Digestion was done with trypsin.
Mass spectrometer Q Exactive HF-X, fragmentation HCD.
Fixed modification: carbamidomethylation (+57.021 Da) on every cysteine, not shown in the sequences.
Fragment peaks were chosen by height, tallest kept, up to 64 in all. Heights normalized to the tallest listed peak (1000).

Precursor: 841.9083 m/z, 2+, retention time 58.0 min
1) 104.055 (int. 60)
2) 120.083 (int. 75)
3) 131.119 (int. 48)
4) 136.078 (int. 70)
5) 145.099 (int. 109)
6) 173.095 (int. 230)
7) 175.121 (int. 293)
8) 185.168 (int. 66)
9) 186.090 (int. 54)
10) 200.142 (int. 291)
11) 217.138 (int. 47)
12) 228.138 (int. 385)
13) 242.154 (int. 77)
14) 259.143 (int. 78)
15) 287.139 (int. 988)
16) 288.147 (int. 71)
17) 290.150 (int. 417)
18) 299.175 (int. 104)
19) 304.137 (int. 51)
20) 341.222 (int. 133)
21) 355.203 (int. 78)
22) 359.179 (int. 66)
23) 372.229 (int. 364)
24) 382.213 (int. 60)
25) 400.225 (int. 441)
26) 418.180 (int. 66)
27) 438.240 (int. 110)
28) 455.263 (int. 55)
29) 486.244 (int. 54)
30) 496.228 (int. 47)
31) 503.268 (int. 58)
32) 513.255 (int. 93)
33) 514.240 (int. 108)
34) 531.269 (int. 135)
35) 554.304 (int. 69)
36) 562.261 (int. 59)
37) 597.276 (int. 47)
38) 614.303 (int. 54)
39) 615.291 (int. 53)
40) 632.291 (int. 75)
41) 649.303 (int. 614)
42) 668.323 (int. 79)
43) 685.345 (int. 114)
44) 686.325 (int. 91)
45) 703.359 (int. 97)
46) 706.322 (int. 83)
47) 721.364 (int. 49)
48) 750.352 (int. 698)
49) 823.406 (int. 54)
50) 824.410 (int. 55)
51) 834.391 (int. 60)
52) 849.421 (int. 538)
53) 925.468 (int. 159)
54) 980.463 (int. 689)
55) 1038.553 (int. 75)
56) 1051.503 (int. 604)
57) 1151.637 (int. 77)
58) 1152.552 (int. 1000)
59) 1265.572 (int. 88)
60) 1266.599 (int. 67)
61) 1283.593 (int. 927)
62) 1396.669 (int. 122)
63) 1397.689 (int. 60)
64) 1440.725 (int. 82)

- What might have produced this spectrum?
  TANIMTAMVTPFDDR [firm]

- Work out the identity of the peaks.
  [(1152.552, "y10"), (287.139, "b3"), (1283.593, "y11"), (750.352, "y6"), (980.463, "y8"), (649.303, "y5"), (1051.503, "y9"), (849.421, "y7"), (400.225, "b4"), (290.150, "y2"), (228.138, "int NI"), (372.229, "a4"), (175.121, "y1"), (200.142, "int NI-CO"), (173.095, "b2"), (531.269, "b5"), (1396.669, "y12"), (685.345, "b7-H2O"), (145.099, "a2"), (514.240, "b5-NH3"), (299.175, "int ANI"), (703.359, "b7"), (513.255, "b5-H2O"), (686.325, "b7-NH3"), (1265.572, "y11-H2O"), (259.143, "a3"), (120.083, "F immonium"), (359.179, "int NIM"), (834.391, "b8"), (104.055, "M immonium"), (382.213, "b4-H2O"), (503.268, "a5"), (186.090, "int AN"), (614.303, "b6-H2O"), (615.291, "b6-NH3"), (304.137, "int MTA")]